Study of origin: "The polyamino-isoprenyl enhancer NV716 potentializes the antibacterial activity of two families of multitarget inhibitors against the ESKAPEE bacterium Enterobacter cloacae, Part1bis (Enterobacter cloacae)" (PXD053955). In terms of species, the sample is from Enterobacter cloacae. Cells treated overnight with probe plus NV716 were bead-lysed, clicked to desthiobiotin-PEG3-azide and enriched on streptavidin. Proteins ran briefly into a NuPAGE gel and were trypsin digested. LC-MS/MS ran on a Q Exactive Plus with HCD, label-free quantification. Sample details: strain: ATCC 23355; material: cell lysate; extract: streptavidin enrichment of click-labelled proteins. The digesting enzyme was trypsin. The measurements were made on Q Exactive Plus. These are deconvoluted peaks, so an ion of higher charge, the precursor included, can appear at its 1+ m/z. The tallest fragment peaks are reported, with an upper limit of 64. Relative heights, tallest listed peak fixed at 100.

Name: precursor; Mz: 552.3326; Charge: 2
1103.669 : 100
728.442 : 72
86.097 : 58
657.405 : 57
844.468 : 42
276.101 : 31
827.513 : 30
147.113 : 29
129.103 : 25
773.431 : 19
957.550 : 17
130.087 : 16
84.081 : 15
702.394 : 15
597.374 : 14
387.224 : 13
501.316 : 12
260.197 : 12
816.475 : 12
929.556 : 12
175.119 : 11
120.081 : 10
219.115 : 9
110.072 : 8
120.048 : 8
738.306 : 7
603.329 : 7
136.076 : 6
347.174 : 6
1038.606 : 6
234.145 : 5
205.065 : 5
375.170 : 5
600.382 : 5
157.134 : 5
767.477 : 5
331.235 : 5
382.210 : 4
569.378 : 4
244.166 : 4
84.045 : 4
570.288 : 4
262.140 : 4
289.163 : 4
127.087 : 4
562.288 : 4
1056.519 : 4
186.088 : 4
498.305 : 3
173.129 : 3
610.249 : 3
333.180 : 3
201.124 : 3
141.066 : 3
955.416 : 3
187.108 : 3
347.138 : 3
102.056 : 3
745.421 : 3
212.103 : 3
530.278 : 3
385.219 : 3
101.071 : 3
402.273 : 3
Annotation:
  84.045 immonium E-H2O
  84.081 immonium K-NH3
  86.097 immonium L/I
  102.056 immonium E
  120.081 immonium F
  129.103 y1-H2O
  130.087 y1-NH3
  147.113 y1
  260.197 y2
  331.235 y3
  387.224 b7^2
  402.273 y4
  603.329 b5
  702.394 b6
  773.431 b7
  816.475 a8
  844.468 b8
  929.556 a9
  957.550 b9
Shortlist:
- RFVEAVAALK	high
PTMs: none
Molecular formula: C51H86N14O13
Calculated monoisotopic mass: 1102.6499 Da
Precursor mass error: +0.7 ppm
Intensity explained: 39%
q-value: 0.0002